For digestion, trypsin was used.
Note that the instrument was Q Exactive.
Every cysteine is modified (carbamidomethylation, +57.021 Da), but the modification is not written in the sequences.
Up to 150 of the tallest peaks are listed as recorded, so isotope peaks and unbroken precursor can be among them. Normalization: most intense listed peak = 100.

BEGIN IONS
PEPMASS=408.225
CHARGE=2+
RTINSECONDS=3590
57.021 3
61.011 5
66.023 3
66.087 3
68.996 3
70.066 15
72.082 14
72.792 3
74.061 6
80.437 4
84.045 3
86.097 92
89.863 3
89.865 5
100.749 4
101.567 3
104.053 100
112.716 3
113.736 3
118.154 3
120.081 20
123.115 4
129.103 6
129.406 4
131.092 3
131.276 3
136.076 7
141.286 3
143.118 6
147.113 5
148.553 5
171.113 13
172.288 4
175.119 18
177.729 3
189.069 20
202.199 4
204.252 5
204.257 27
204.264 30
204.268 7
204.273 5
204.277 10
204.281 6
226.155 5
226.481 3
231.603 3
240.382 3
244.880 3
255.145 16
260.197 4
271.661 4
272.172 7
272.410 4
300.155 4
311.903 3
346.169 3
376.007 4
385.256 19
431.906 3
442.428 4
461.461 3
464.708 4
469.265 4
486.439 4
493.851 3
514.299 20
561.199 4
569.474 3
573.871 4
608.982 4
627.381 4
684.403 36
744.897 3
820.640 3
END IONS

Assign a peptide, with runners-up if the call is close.
MGIELPR
How sure: near certain

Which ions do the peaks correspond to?
175.119 = y1 +R; 272.172 = y2 +P; 385.256 = y3 +L; 514.299 = y4 +E; 627.381 = y5 +I; 684.403 = y6 +G; 189.069 = b2 +MG; 255.145 = y2-NH3; 143.118 = internal GI-CO; 171.113 = internal GI; 300.155 = internal GIE; 70.066 = immonium P; 84.045 = immonium E-H2O; 86.097 = immonium L/I; 104.053 = immonium M